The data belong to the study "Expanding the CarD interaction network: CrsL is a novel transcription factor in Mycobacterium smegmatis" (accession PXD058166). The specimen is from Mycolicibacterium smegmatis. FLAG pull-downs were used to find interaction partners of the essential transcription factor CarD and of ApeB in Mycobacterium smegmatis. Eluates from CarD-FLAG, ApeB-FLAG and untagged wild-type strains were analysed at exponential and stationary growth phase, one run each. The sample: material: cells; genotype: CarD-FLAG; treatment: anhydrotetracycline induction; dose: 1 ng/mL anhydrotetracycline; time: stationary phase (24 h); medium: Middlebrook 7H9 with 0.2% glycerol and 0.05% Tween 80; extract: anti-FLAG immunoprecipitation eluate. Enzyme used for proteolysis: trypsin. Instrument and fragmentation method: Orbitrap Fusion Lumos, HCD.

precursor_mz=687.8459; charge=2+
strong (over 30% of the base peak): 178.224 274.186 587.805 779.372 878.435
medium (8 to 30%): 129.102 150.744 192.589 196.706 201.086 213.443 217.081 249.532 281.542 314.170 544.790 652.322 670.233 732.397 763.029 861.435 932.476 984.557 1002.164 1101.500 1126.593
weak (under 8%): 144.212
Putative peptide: AELEAEGAKSDVR
Probability: 99%
Mods: none | Mass error: -1.0 ppm | Bonds covered: 7 of 12 | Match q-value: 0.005 | Cleavage: one end was not made by the enzyme | Order not fixed by the main ion series: G7-D11, V12-R13
Annotation:
| m/z | ion |
|---|---|
| 274.186 | y2 |
| 587.805 | y11(2+) |
| 732.397 | y7 |
| 1101.500 | b11 |
| 861.435 | y8 |
| 201.086 | b2 |
| 314.170 | b3 |
| 932.476 | y9 |
| 652.322 | y12(2+) |